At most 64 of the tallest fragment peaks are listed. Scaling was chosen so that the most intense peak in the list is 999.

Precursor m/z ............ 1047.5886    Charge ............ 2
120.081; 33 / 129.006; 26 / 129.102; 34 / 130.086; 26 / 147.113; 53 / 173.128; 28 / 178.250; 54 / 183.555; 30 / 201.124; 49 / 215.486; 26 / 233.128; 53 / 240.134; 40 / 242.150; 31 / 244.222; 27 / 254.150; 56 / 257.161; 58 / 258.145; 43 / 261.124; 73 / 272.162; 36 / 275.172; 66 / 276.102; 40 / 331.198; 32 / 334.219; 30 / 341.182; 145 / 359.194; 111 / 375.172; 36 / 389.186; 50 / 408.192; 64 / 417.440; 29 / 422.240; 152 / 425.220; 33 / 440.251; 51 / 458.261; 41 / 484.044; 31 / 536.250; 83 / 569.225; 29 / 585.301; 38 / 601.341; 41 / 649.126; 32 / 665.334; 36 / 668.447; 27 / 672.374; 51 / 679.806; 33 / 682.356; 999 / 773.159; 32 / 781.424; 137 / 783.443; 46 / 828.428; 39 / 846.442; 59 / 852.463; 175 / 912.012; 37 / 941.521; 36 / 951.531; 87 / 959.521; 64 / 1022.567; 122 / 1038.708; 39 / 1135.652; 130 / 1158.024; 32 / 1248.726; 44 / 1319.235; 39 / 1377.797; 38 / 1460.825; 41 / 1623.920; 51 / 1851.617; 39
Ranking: {"ISASIVM[Oxidation]QLLAVAVPYFQK": 0.80, "ISASVIM[Oxidation]QLLAVAVPYFQK": 0.15}
Interpreted peaks, assuming the first: 147.113 -> y(1), 275.172 -> y(2), 422.240 -> y(3), 585.301 -> y(4), 682.356 -> y(5), 781.424 -> y(6), 852.463 -> y(7), 951.531 -> y(8), 1022.567 -> y(9), 1135.652 -> y(10), 1248.726 -> y(11), 912.012 -> y(16)^2, 201.124 -> b(2), 272.162 -> b(3), 359.194 -> b(4), 846.442 -> b(8), 959.521 -> b(9), 129.102 -> y(1)-H2O, 130.086 -> y(1)-NH3, 257.161 -> y(2)-H2O, 258.145 -> y(2)-NH3, 665.334 -> y(5)-NH3, 254.150 -> b(3)-H2O, 341.182 -> b(4)-H2O, 828.428 -> b(8)-H2O, 941.521 -> b(9)-H2O, 173.128 -> a(2), 331.198 -> a(4), 233.128 -> int. PY-CO, 242.150 -> int. QL, 261.124 -> int. PY, 276.102 -> int. M[Oxidation]Q, 375.172 -> int. VM[Oxidation]Q, 389.186 -> int. M[Oxidation]QL, 408.192 -> int. PYF, 536.250 -> int. PYFQ, 120.081 -> immonium F

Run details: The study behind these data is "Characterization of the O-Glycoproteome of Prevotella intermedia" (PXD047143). Species: Prevotella intermedia ATCC 25611 = DSM 20706. The sample: strain: ATCC 25611. Protease: trypsin. For these measurements the instrument was Orbitrap Fusion Lumos.